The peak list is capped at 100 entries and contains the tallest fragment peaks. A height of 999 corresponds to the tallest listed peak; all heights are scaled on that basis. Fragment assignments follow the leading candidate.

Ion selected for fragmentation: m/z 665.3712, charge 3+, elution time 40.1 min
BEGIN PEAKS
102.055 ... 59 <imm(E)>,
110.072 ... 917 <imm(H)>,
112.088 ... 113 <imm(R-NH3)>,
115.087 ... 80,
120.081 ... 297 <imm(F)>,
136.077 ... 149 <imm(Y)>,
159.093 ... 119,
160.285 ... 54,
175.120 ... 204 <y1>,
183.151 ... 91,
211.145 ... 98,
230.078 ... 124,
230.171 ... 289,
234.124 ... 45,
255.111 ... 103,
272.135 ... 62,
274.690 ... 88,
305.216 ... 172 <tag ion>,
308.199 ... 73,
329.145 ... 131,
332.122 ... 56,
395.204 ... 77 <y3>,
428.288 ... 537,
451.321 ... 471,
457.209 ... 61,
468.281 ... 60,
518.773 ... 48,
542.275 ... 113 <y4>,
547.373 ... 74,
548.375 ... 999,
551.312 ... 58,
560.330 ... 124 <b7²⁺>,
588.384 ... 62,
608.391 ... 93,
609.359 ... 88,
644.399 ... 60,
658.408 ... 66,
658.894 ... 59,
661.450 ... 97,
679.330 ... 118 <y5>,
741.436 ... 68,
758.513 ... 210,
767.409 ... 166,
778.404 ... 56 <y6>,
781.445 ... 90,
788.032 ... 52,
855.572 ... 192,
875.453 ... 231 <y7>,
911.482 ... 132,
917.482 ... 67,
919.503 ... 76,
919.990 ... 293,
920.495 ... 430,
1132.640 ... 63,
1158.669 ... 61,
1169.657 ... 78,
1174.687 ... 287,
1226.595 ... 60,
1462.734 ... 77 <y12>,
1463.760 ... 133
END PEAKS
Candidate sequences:
- [+304.2071]-ARPEFTLPVHFYGR | 99%
Mods: a TMTpro tag on the N-terminus
Molecular formula: C88[13C]7H141N23[15N]2O22
Calculated monoisotopic mass: 1993.0859 Da
Precursor error: +3.0 ppm
Bonds covered: 7 of 13
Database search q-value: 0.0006
Measured neutral mass: 1993.092 Da

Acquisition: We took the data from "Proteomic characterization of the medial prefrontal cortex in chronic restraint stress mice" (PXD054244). Source species: Mus musculus. Conditions of this sample: material: medial prefrontal cortex. Proteolysis was carried out with trypsin. Acquisition instrument: Orbitrap Fusion Lumos.